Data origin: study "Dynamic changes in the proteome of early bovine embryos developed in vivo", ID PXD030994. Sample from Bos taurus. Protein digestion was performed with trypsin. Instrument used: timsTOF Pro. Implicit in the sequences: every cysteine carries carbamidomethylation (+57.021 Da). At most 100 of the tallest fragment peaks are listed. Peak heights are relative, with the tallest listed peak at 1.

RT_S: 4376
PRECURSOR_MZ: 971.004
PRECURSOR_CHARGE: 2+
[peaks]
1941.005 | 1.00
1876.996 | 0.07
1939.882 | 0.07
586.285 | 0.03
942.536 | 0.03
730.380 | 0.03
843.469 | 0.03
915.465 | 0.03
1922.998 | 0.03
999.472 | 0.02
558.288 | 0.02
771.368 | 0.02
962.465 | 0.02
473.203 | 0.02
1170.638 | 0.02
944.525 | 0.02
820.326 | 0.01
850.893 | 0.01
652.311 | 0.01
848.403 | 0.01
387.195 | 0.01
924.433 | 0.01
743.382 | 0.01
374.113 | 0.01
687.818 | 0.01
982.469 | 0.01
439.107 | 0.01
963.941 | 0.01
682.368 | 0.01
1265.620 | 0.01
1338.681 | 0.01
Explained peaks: {"730.38": "y7", "843.47": "y8 +L", "942.54": "y9 +V", "1170.64": "y11 +EV", "473.20": "b4", "586.29": "b5 +L", "771.37": "b7 +NA", "999.47": "b9 +EV", "1338.68": "y13-NH3", "558.29": "a5", "1941.01": "precursor"}
Putative peptide: LPDM[Oxidation]LNAEVVLGNVQNAK (confidence 0.90)
Modifications: oxidation on M4
Formula: C83H141N23O28S
Theoretical neutral mass: 1940.0037 Da
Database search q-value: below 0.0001
Protein's organism: Bos taurus
Observed mass: 1939.993 Da
Order not shown by the fragments: L1-M4, N6-A7, E8-V9, G12-K18